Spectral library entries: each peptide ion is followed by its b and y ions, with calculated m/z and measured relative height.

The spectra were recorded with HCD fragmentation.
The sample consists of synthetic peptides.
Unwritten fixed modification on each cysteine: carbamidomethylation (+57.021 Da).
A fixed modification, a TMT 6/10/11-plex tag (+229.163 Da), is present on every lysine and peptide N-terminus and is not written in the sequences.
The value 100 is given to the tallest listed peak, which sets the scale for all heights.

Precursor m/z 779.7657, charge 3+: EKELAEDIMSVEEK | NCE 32
358.7390   1 "b2^2"
376.2757   16 "y1"
423.2603   7 "b3^2"
479.8023   6 "b4^2"
505.3183   14 "y2"
515.3209   8 "b5^2"
579.8422   12 "b6^2"
634.3609   26 "y3"
637.3557   100 "b7^2"
693.8976   46 "b8^2"
733.4293   13 "y4"
759.4179   33 "b9^2"
802.9339   19 "b10^2"
820.4614   30 "y5"
852.4681   4 "b11^2"
916.9894   7 "b12^2"
951.5018   19 "y6"
958.5974   1 "b4"
981.5107   4 "b13^2"
990.0422   1 "y13^2"
1064.5859   9 "y7"
1158.6770   1 "b6"
1179.6129   3 "y8"
1273.7040   4 "b7"
1308.6554   2 "y9"
1379.6925   2 "y10"
1386.7881   2 "b8"
1517.8286   1 "b9"

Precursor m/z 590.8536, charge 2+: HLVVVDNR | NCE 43
175.1190   20 "y1"
289.1619   100 "y2"
339.7286   1 "b4^2"
367.2291   39 "b1"
404.1888   3 "y3"
480.3132   31 "b2"
503.2572   2 "y4"
579.3816   30 "b3"
602.3256   4 "y5"
678.4500   13 "b4"
701.3940   7 "y6"
777.5184   2 "b5"
814.4781   10 "y7"
892.5453   6 "b6"

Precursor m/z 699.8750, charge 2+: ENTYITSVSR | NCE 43
175.1190   100 "y1"
262.1510   13 "y2"
359.2128   34 "b1"
361.2194   13 "y3"
448.2514   14 "y4"
473.2557   22 "b2"
549.2991   20 "y5"
574.3034   76 "b3"
662.3832   10 "y6"
737.3668   91 "b4"
825.4465   12 "y7"
850.4508   26 "b5"
926.4942   9 "y8"
951.4985   9 "b6"
1038.5305   6 "b7"
1040.5371   17 "y9"

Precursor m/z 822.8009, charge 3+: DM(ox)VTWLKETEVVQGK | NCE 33
345.1971   100 "b1"
376.2757   63 "y1"
433.2972   84 "y2"
492.2325   11 "b2"
561.3558   79 "y3"
591.3010   11 "b3"
660.4242   68 "y4"
674.8886   11 "b7^2"
692.3486   11 "b4"
738.4453   26 "y9^2"
739.4099   11 "b8^2"
759.4926   42 "y5"
789.9337   11 "b9^2"
794.9874   21 "y10^2"
854.4550   26 "b10^2"
878.4280   5 "b5"
888.0270   32 "y11^2"
888.5352   47 "y6"
903.9893   11 "b11^2"
938.5508   21 "y12^2"
953.5234   11 "b12^2"
988.0851   11 "y13^2"
989.5829   32 "y7"
1118.6255   21 "y8"

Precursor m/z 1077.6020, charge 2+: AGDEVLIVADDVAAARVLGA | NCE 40
147.0764   1 "y2"
260.1605   2 "y3"
301.2073   23 "b1"
358.2288   11 "b2"
359.2289   2 "y4"
473.2557   100 "b3"
515.3300   8 "y5"
586.3671   9 "y6"
602.2983   89 "b4"
657.4042   8 "y7"
701.3668   72 "b5"
728.4413   8 "y8"
814.4508   84 "b6"
827.5098   81 "y9"
898.4912   4 "b16^2"
898.9913   4 "y18^2"
927.5349   44 "b7"
942.5367   55 "y10"
1026.6033   15 "b8"
1057.5636   9 "y11"
1097.6404   4 "b9"
1128.6007   15 "y12"
1212.6674   4 "b10"
1227.6692   18 "y13"
1327.6943   14 "b11"
1340.7533   15 "y14"
1453.8373   10 "y15"
1552.9058   5 "y16"
1681.9484   6 "y17"

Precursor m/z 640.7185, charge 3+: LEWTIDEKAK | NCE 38
343.2543   28 "b1"
376.2757   18 "y1"
402.7890   22 "y3^2"
447.3128   17 "y2"
467.3103   100 "y4^2"
472.2969   36 "b2"
524.8238   10 "y5^2"
581.3658   7 "y6^2"
631.8896   15 "y7^2"
658.3762   11 "b3"
724.9293   19 "y8^2"
737.4213   6 "b8^2"
759.4238   10 "b4"
772.9399   4 "b9^2"
789.4506   17 "y9^2"
804.5707   1 "y3"
872.5079   4 "b5"
933.6133   2 "y4"
987.5349   20 "b6"
1048.6403   4 "y5"
1116.5775   2 "b7"
1161.7244   2 "y6"
1262.7720   1 "y7"

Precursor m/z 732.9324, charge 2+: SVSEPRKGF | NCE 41
317.2022   36 "b1"
416.2707   18 "b2"
417.2634   18 "y5^2"
503.3027   30 "b3"
580.3656   24 "y3"
632.3453   51 "b4"
833.5195   100 "y5"
885.4991   9 "b6"
1049.5941   11 "y7"
1148.6625   7 "y8"

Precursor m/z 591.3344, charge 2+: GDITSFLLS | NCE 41
106.0499   1 "y1"
219.1339   8 "y2"
287.1917   2 "b1"
402.2186   37 "b2"
515.3027   19 "b3"
616.3503   29 "b4"
667.3661   5 "y6"
703.3824   100 "b5"
850.4508   52 "b6"
963.5349   7 "b7"

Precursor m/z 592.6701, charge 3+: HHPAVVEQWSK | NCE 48
252.6477   36 "b2^2"
301.1740   26 "b3^2"
336.6926   55 "b4^2"
367.2291   80 "b1"
376.2757   19 "y1"
386.2268   10 "b5^2"
463.3078   40 "y2"
503.2820   4 "y6^2"
504.2880   100 "b2"
601.3408   2 "b3"
649.3871   11 "y3"
672.3779   5 "b4"
771.4464   2 "b5"
777.4457   2 "y4"
906.4882   1 "y5"

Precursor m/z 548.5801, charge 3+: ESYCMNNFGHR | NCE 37
156.5926   6 "y2^2"
175.1190   54 "y1"
185.1033   3 "y3^2"
258.6375   5 "y4^2"
312.1779   14 "y2"
315.6590   2 "y5^2"
359.2128   21 "b1"
369.1993   59 "y3"
446.2448   81 "b2"
516.2678   42 "y4"
609.3082   100 "b3"
630.3107   37 "y5"
744.3536   35 "y6"
769.3388   71 "b4"
875.3941   14 "y7"
900.3793   12 "b5"
1014.4222   7 "b6"
1035.4247   2 "y8"
1128.4651   4 "b7"

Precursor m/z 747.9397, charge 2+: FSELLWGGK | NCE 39
376.2757   26 "y1"
377.2386   53 "b1"
433.2972   33 "y2"
464.2707   26 "b2"
490.3187   100 "y3"
593.3132   78 "b3"
676.3979   73 "y4"
706.3973   68 "b4"
789.4821   30 "y5"
819.4814   53 "b5"
902.5661   14 "y6"
1005.5607   11 "b6"
1031.6086   5 "y7"
1062.5822   5 "b7"
1118.6407   12 "y8"